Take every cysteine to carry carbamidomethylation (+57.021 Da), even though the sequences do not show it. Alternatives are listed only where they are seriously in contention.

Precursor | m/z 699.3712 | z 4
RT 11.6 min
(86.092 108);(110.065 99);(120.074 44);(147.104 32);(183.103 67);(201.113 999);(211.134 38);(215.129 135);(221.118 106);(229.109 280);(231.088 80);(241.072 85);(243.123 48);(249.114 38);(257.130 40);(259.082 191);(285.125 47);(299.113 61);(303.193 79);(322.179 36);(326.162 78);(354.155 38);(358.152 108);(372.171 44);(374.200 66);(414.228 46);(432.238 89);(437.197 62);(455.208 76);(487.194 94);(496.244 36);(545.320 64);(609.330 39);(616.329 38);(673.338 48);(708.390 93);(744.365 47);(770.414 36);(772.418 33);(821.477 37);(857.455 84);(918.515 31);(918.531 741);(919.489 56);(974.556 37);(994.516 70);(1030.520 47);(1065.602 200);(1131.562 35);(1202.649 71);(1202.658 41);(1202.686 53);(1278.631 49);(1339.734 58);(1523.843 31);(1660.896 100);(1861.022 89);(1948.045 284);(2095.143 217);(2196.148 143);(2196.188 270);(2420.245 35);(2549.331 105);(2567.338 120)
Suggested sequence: NLEEITFSSLHALHHFPLYIEGVK
Match confidence: confident, 99%
Other candidates: -
Modifications: none | Formula: C131H196N32O36 | Cleavages seen: 17 of 23 | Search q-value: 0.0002 | Protein's organism: Helicobacter pylori | Measured neutral mass: 2793.456 Da | Residues the ladder does not order: N1-L2, S9-L10, A12-L13, E21-G22, V23-K24
Annotated peaks: 414.228 (y4-H2O); 432.238 (y4); 545.320 (y5); 708.390 (y6); 770.414 (y20^3); 821.477 (y7); 918.531 (y8); 1065.602 (y9); 1202.658 (y10); 1339.734 (y11); 1523.843 (y13); 1660.896 (y14); 1861.022 (y16); 1948.045 (y17); 2095.143 (y18); 2196.148 (y19); 2420.245 (y21-H2O); 2549.331 (b22); 2567.338 (y22)

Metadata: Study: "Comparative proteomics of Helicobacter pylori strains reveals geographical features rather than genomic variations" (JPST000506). Sample details: organism: Helicobacter pylori. Digestion was done with trypsin.